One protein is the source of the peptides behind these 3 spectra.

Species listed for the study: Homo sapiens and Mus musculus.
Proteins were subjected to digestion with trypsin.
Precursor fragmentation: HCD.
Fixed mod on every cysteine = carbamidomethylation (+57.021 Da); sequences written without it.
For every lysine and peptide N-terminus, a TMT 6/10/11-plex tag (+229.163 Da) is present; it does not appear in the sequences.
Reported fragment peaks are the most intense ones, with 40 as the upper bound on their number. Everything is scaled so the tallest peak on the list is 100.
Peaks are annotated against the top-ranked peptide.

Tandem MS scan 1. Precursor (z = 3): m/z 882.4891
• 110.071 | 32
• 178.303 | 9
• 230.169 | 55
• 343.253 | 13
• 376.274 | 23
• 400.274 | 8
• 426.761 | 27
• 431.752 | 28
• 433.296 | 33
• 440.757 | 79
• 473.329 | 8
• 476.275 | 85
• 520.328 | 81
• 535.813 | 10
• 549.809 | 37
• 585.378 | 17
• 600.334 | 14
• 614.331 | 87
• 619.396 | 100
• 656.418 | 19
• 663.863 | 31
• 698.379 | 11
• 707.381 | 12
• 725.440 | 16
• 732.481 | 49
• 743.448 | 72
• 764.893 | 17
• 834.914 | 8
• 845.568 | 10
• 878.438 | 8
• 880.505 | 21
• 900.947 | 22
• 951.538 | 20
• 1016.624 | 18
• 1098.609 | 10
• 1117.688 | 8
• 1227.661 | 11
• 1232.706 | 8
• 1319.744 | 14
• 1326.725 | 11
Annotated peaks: [(376.274, "y1"), (433.296, "y2"), (520.328, "y3"), (619.396, "y4"), (732.481, "y5"), (845.568, "y6"), (1016.624, "y8"), (1117.688, "y9"), (1232.706, "y10"), (1319.744, "y11"), (343.253, "b1"), (585.378, "b3"), (656.418, "b4"), (743.448, "b5"), (880.505, "b6"), (440.757, "b6++"), (951.538, "b7"), (476.275, "b7++"), (1098.609, "b8"), (549.809, "b8++"), (1227.661, "b9"), (614.331, "b9++"), (1326.725, "b10"), (663.863, "b10++"), (707.381, "b11++"), (764.893, "b12++"), (900.947, "b15++"), (725.440, "b5-H2O"), (431.752, "b6-H2O++"), (698.379, "b11-H2O++"), (834.914, "b14-H2O++"), (110.071, "imm H"), (230.169, "intact tag")]
Best hit: LLEASHAFEVSDTGNLIVSGK
Est. probability: 0.99

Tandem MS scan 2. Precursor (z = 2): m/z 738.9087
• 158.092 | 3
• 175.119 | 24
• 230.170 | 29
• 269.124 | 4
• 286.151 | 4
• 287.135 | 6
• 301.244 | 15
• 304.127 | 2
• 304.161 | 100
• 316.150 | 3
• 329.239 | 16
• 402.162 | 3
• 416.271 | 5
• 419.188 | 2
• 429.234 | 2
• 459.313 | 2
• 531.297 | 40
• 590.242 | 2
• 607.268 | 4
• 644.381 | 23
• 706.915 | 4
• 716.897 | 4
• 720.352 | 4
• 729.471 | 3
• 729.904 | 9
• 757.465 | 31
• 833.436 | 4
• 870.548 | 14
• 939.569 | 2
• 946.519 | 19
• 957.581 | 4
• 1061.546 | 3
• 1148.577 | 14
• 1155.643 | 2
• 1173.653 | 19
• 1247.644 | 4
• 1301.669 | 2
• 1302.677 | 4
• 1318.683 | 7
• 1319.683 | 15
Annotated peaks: [(175.119, "y1"), (304.161, "y2"), (419.188, "y3"), (607.268, "y5"), (720.352, "y6"), (833.436, "y7"), (946.519, "y8"), (1061.546, "y9"), (1148.577, "y10"), (329.239, "b1"), (416.271, "b2"), (531.297, "b3"), (644.381, "b4"), (757.465, "b5"), (870.548, "b6"), (957.581, "b7"), (1173.653, "b9"), (158.092, "y1-NH3"), (286.151, "y2-H2O"), (287.135, "y2-NH3"), (402.162, "y3-NH3"), (590.242, "y5-NH3"), (939.569, "b7-H2O"), (1155.643, "b9-H2O"), (301.244, "a1"), (729.471, "a5"), (729.904, "parent-H2O++"), (316.150, "int SDL"), (429.234, "int SDLL"), (230.170, "intact tag")]
Best hit: VSDLLLSTDER
Est. probability: 0.99

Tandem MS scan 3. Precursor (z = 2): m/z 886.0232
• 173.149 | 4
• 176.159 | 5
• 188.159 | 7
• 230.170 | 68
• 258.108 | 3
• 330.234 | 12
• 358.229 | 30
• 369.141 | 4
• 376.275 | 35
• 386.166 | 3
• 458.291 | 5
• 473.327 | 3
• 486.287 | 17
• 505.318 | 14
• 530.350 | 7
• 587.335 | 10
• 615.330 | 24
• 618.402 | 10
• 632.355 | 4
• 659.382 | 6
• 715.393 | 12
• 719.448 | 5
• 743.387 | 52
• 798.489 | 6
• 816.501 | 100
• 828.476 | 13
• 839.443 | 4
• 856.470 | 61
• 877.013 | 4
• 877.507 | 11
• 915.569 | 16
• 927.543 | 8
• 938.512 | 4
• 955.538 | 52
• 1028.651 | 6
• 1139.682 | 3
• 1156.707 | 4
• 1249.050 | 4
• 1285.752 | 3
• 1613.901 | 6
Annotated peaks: [(376.275, "y1"), (505.318, "y2"), (618.402, "y3"), (719.448, "y4"), (816.501, "y5"), (915.569, "y6"), (458.291, "y6++"), (1028.651, "y7"), (1156.707, "y8"), (1285.752, "y9"), (358.229, "b1"), (486.287, "b2"), (615.330, "b3"), (743.387, "b4"), (856.470, "b5"), (955.538, "b6"), (798.489, "y5-H2O"), (1139.682, "y8-NH3"), (839.443, "b5-NH3"), (938.512, "b6-NH3"), (330.234, "a1"), (587.335, "a3"), (715.393, "a4"), (828.476, "a5"), (927.543, "a6"), (877.013, "parent-H2O++"), (877.507, "parent-NH3++"), (258.108, "int QE"), (386.166, "int QEQ"), (230.170, "intact tag")]
Best hit: QQEQLVPTLEK
Est. probability: 0.99

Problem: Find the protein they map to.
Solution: Fatty acid synthase (Fasn, P19096, Mus musculus).